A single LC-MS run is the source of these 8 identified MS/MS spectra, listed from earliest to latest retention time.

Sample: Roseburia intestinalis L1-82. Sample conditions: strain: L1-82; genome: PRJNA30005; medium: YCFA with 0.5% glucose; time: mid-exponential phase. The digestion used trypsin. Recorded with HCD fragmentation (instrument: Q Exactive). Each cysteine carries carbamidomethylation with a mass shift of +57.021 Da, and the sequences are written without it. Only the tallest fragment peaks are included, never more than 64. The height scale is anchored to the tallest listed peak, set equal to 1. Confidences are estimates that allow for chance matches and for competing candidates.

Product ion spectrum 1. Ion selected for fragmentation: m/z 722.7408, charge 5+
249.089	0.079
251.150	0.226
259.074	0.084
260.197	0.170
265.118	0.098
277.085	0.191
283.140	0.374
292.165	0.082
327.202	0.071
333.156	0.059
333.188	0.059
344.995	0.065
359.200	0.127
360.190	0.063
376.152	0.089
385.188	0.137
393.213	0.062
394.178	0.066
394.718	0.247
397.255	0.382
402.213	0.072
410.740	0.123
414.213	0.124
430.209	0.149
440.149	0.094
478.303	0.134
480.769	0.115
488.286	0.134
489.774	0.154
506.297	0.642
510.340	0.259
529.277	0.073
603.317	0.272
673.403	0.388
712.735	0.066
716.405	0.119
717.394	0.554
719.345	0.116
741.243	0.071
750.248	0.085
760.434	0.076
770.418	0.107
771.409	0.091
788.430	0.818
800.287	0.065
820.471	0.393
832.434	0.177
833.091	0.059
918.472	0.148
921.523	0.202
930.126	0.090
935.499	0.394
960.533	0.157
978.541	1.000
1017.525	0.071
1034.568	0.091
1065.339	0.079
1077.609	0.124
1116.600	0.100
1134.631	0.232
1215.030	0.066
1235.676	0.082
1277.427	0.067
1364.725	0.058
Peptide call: KYTIPNAFVM[Oxidation]EYEEHM[Oxidation]DDETGVGTFYLHIK
Reliability: secure, 99%
Elemental formula: C163H237N37O52S2
Precursor error: +5.4 ppm
Fragment ions:
* 260.197 = y2
* 397.255 = y3
* 510.340 = y4
* 673.403 = y5
* 820.471 = y6
* 410.740 = y6²⁺
* 921.523 = y7
* 978.541 = y8
* 489.774 = y8²⁺
* 1077.609 = y9
* 1134.631 = y10
* 1235.676 = y11
* 1364.725 = y12
* 1215.030 = y20²⁺
* 292.165 = b2
* 393.213 = b3
* 506.297 = b4
* 717.394 = b6
* 359.200 = b6²⁺
* 788.430 = b7
* 394.718 = b7²⁺
* 935.499 = b8
* 1034.568 = b9
* 960.533 = y8-H2O
* 480.769 = y8-H2O²⁺
* 488.286 = b4-H2O
* 770.418 = b7-H2O
* 771.409 = b7-NH3
* 918.472 = b8-NH3
* 478.303 = a4
* 760.434 = a7
* 249.089 = int M[Oxidation]E-CO
* 251.150 = int LH
* 259.074 = int M[Oxidation]E-H2O
* 265.118 = int YT
* 277.085 = int M[Oxidation]E
* 283.140 = int PNA
* 333.156 = int NAF
* 376.152 = int VM[Oxidation]E
* 394.178 = int FVM[Oxidation]
* 414.213 = int YLH
* 430.209 = int PNAF
* 440.149 = int M[Oxidation]EY
* 529.277 = int PNAFV

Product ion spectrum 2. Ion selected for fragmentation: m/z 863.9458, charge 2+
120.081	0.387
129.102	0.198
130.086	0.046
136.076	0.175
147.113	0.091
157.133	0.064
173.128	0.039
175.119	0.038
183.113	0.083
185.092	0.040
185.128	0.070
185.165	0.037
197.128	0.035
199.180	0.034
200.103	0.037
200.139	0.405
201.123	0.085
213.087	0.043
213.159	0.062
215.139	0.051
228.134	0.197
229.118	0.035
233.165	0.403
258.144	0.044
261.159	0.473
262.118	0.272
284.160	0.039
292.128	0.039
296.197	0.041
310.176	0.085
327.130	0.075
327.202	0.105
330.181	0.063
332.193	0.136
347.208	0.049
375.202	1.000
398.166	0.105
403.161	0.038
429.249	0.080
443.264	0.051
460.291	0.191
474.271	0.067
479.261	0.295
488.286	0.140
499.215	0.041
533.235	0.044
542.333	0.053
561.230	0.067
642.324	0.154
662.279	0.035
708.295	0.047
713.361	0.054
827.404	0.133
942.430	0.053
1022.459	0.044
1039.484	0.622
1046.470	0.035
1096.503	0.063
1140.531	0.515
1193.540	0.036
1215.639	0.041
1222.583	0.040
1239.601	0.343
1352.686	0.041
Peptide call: LFNIVTPDNAYFGQK
Reliability: secure, 99%
Elemental formula: C81H119N19O23
Precursor error: +2.6 ppm
Fragment ions:
* 147.113 = y1
* 332.193 = y3
* 479.261 = y4
* 642.324 = y5
* 713.361 = y6
* 827.404 = y7
* 942.430 = y8
* 1039.484 = y9
* 1140.531 = y10
* 1239.601 = y11
* 1352.686 = y12
* 261.159 = b2
* 375.202 = b3
* 488.286 = b4
* 129.102 = y1-H2O
* 130.086 = y1-NH3
* 258.144 = y2-NH3
* 1022.459 = y9-NH3
* 1222.583 = y11-NH3
* 233.165 = a2
* 347.208 = a3
* 460.291 = a4
* 173.128 = int VT-CO
* 183.113 = int VT-H2O
* 185.092 = int PD-CO
* 185.165 = int IV-CO
* 200.139 = int NI-CO
* 201.123 = int VT
* 213.087 = int PD
* 213.159 = int IV
* 228.134 = int NI
* 262.118 = int FN
* 327.130 = int PDN
* 327.202 = int NIV
* 398.166 = int PDNA
* 474.271 = int FNIV
* 561.230 = int PDNAY
* 708.295 = int PDNAYF
* 120.081 = imm(F)
* 136.076 = imm(Y)

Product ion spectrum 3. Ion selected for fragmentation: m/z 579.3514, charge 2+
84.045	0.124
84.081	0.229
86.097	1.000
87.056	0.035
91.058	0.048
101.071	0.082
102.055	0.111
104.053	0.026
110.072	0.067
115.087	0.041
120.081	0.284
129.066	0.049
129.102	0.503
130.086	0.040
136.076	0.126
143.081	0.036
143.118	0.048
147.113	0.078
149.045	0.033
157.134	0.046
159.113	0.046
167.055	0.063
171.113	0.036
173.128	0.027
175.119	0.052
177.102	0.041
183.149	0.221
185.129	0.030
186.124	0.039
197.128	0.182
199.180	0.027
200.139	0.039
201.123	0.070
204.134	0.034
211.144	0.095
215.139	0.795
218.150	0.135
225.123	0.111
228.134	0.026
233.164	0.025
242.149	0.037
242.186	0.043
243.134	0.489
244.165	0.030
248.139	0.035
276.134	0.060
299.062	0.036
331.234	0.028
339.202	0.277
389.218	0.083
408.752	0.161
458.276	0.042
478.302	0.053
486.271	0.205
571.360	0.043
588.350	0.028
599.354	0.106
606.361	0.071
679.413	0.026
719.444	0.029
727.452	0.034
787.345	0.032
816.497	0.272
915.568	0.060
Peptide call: EIVESIRIAK
Reliability: secure, 98%
Elemental formula: C51H92N14O16
Precursor error: +5.8 ppm
Fragment ions:
* 147.113 = y1
* 218.150 = y2
* 331.234 = y3
* 816.497 = y7
* 408.752 = y7²⁺
* 915.568 = y8
* 243.134 = b2
* 129.102 = y1-H2O
* 130.086 = y1-NH3
* 200.139 = y2-H2O
* 201.123 = y2-NH3
* 225.123 = b2-H2O
* 102.055 = a1
* 215.139 = a2
* 157.134 = int IA-CO
* 185.129 = int IA
* 84.045 = imm(E-H2O)
* 84.081 = imm(K-NH3)
* 86.097 = imm(L/I)

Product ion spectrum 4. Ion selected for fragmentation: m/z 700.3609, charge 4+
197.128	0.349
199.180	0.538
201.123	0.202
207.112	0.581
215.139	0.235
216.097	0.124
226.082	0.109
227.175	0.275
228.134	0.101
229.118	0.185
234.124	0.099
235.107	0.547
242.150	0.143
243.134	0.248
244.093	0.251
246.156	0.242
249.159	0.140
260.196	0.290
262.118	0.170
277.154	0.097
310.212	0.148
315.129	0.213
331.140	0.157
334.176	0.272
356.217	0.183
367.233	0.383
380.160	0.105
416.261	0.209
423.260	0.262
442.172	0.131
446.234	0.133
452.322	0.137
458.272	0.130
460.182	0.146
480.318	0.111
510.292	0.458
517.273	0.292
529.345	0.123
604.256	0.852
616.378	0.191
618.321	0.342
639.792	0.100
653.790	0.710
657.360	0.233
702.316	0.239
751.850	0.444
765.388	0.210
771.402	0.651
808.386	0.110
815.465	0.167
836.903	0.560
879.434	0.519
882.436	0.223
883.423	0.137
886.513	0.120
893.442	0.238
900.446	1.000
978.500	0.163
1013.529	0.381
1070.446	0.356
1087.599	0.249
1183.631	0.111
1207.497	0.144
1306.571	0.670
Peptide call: KAYNMAEMMHVPVLGLIENFSYLK
Reliability: secure, 99%
Elemental formula: C128H200N30O34S3
Precursor error: +5.0 ppm
Fragment ions:
* 260.196 = y2
* 423.260 = y3
* 510.292 = y4
* 657.360 = y5
* 771.402 = y6
* 900.446 = y7
* 1013.529 = y8
* 1183.631 = y10
* 1070.446 = b9
* 1207.497 = b10
* 604.256 = b10²⁺
* 1306.571 = b11
* 653.790 = b11²⁺
* 702.316 = b12²⁺
* 751.850 = b13²⁺
* 808.386 = b14²⁺
* 836.903 = b15²⁺
* 893.442 = b16²⁺
* 882.436 = y7-H2O
* 883.423 = y7-NH3
* 197.128 = int VP
* 199.180 = int LI-CO
* 215.139 = int IE-CO
* 216.097 = int EN-CO
* 226.082 = int EN-H2O
* 227.175 = int LI
* 234.124 = int NF-CO
* 243.134 = int IE
* 244.093 = int EN
* 249.159 = int YL-CO
* 262.118 = int NF
* 277.154 = int YL
* 310.212 = int PVL
* 356.217 = int LIE
* 367.233 = int PVLG
* 480.318 = int PVLGL
Apparently also in the isolation window: SFVAGADISEM[Oxidation]VNFTAAEAR [z=3] - b2 235.107, y2 246.156, b3 334.176, y4 446.234, y5 517.273, y6 618.321, y7 765.388, y8 879.434, y9 978.500

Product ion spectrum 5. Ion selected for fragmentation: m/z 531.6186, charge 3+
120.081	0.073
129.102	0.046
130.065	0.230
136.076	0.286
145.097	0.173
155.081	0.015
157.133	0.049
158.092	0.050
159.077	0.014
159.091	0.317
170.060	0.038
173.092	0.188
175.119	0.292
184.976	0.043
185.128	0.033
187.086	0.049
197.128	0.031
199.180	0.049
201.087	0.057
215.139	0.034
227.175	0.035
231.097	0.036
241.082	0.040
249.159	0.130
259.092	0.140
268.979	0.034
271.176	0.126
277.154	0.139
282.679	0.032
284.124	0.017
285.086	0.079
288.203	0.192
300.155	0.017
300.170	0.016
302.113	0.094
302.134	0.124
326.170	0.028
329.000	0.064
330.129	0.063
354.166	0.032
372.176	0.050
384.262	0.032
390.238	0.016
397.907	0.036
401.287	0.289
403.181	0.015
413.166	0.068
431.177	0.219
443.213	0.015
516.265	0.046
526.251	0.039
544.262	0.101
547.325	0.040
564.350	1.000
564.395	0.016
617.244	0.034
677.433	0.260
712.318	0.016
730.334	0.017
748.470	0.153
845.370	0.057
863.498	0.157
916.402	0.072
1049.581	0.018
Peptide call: TAEEIWDAIYLLR
Reliability: secure, 99%
Elemental formula: C74H113N17O22
Precursor error: +5.9 ppm
Fragment ions:
* 175.119 = y1
* 288.203 = y2
* 401.287 = y3
* 564.350 = y4
* 282.679 = y4²⁺
* 677.433 = y5
* 748.470 = y6
* 863.498 = y7
* 1049.581 = y8
* 173.092 = b2
* 302.134 = b3
* 431.177 = b4
* 544.262 = b5
* 730.334 = b6
* 845.370 = b7
* 916.402 = b8
* 158.092 = y1-NH3
* 271.176 = y2-NH3
* 384.262 = y3-NH3
* 547.325 = y4-NH3
* 155.081 = b2-H2O
* 284.124 = b3-H2O
* 413.166 = b4-H2O
* 526.251 = b5-H2O
* 145.097 = a2
* 403.181 = a4
* 516.265 = a5
* 157.133 = int AI-CO
* 185.128 = int AI
* 199.180 = int LL-CO
* 201.087 = int AE
* 227.175 = int LL
* 231.097 = int EE-CO
* 241.082 = int EE-H2O
* 249.159 = int IY-CO
* 259.092 = int EE
* 277.154 = int IY
* 300.155 = int DAI
* 300.170 = int IW
* 302.113 = int WD
* 330.129 = int AEE
* 354.166 = int EEI-H2O
* 372.176 = int EEI
* 390.238 = int IYL
* 443.213 = int AEEI
* 136.076 = imm(Y)
* 159.091 = imm(W)

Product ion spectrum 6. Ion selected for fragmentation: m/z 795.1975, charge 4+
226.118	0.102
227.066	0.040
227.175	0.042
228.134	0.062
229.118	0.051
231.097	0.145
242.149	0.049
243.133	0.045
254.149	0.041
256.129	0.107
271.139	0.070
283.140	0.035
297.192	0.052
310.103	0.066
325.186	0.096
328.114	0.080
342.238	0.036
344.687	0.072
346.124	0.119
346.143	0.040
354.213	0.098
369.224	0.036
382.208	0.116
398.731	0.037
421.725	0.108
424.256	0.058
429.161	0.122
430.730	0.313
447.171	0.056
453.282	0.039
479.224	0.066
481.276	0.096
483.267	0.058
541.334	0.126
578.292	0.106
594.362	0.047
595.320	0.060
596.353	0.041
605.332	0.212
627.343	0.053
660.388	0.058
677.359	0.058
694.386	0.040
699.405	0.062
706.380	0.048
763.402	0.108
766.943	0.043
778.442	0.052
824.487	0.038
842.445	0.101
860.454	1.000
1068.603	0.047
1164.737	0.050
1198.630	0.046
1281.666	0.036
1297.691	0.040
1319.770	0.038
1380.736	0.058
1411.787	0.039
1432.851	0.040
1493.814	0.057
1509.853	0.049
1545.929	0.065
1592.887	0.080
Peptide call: NVGPAGVVIVIIREDLITEDTLPGTPTM[Oxidation]LK
Reliability: probable, 90%
Elemental formula: C141H241N35O45S
Precursor error: +7.6 ppm
Fragment ions:
* 605.332 = y5
* 706.380 = y6
* 763.402 = y7
* 382.208 = y7²⁺
* 860.454 = y8
* 430.730 = y8²⁺
* 271.139 = b3
* 595.320 = b7
* 694.386 = b8
* 766.943 = b15²⁺
* 541.334 = y5-CH4SO
* 344.687 = y6-H2O²⁺
* 699.405 = y7-CH4SO
* 842.445 = y8-H2O
* 398.731 = y8-CH4SO²⁺
* 421.725 = y8-H2O²⁺
* 479.224 = b6-NH3
* 578.292 = b7-NH3
* 677.359 = b8-NH3
* 226.118 = int GPA
* 227.175 = int II
* 228.134 = int AGV
* 229.118 = int DL
* 231.097 = int TE
* 254.149 = int VGP
* 256.129 = int PGT
* 283.140 = int GPAG
* 325.186 = int VGPA
* 328.114 = int TED-H2O
* 346.124 = int TED
* 346.143 = int PTM[Oxidation]
* 424.256 = int PAGVV
* 447.171 = int TEDT

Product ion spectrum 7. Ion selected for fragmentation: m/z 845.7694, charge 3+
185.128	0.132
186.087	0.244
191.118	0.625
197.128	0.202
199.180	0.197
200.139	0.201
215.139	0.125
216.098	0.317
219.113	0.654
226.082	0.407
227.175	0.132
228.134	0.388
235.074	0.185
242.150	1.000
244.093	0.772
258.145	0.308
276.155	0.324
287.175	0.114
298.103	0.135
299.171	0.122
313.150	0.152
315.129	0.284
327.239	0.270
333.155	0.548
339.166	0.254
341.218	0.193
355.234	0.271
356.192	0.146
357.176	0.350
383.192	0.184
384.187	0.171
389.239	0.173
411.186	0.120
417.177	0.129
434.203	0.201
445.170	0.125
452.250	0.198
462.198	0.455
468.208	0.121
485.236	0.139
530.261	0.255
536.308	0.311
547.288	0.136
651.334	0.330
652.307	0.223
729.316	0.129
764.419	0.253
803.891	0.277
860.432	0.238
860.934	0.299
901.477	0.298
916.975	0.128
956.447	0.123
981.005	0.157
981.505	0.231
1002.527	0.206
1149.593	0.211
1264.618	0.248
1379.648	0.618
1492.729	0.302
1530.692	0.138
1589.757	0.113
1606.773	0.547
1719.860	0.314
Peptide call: FANELGAIINLDDFTHIDFLEK
Reliability: secure, 99%
Elemental formula: C117H175N27O36
Precursor error: +6.7 ppm
Fragment ions:
* 276.155 = y2
* 389.239 = y3
* 536.308 = y4
* 651.334 = y5
* 764.419 = y6
* 901.477 = y7
* 1002.527 = y8
* 1149.593 = y9
* 1264.618 = y10
* 1379.648 = y11
* 1492.729 = y12
* 1606.773 = y13
* 803.891 = y13²⁺
* 1719.860 = y14
* 860.432 = y14²⁺
* 916.975 = y15²⁺
* 981.005 = y17²⁺
* 219.113 = b2
* 333.155 = b3
* 462.198 = b4
* 258.145 = y2-H2O
* 1589.757 = y13-NH3
* 445.170 = b4-NH3
* 191.118 = a2
* 434.203 = a4
* 185.128 = int AI
* 186.087 = int AN
* 199.180 = int II-CO
* 200.139 = int IN-CO
* 216.098 = int NE-CO
* 226.082 = int NE-H2O
* 227.175 = int II
* 228.134 = int IN
* 242.150 = int LGA
* 244.093 = int NE
* 315.129 = int ANE
* 339.166 = int NEL-H2O
* 341.218 = int IIN
* 355.234 = int LGAI
* 357.176 = int NEL
* 860.934 = y14²⁺ 13C
* 981.505 = y17²⁺ 13C

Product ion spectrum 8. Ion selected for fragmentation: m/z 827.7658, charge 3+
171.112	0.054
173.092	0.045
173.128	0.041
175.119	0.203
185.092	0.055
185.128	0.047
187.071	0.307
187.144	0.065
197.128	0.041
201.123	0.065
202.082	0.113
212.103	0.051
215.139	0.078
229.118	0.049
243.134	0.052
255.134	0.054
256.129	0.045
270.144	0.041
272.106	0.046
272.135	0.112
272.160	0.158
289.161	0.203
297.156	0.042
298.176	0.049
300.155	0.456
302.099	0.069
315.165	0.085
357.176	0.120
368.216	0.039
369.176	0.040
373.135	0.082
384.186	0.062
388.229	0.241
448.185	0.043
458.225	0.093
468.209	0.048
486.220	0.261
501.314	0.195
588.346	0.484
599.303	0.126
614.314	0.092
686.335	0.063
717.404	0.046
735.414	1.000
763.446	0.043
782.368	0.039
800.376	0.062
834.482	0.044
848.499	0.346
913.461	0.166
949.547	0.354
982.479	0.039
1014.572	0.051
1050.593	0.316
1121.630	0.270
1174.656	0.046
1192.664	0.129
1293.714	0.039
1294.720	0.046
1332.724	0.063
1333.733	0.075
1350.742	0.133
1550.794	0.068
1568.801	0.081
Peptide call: DAIGEISNISMGTAATTLFSLVNR
Reliability: secure, 99%
Elemental formula: C106H177N29O37S
Precursor error: +7.0 ppm
Fragment ions:
* 175.119 = y1
* 289.161 = y2
* 388.229 = y3
* 501.314 = y4
* 588.346 = y5
* 735.414 = y6
* 848.499 = y7
* 949.547 = y8
* 1050.593 = y9
* 1121.630 = y10
* 1192.664 = y11
* 1293.714 = y12
* 1350.742 = y13
* 1568.801 = y15
* 187.071 = b2
* 300.155 = b3
* 357.176 = b4
* 486.220 = b5
* 599.303 = b6
* 686.335 = b7
* 800.376 = b8
* 913.461 = b9
* 272.135 = y2-NH3
* 717.404 = y6-H2O
* 1174.656 = y11-H2O
* 1332.724 = y13-H2O
* 1550.794 = y15-H2O
* 468.209 = b5-H2O
* 782.368 = b8-H2O
* 982.479 = b10-H2O
* 272.160 = a3
* 458.225 = a5
* 171.112 = int IG
* 173.092 = int TA
* 173.128 = int IS-CO
* 185.128 = int AI
* 187.144 = int TL-CO
* 197.128 = int TL-H2O
* 201.123 = int IS
* 202.082 = int SN
* 215.139 = int TL
* 243.134 = int EI
* 297.156 = int ISN-H2O
* 315.165 = int ISN
* 1294.720 = y12 13C
* 1333.733 = y13-H2O 13C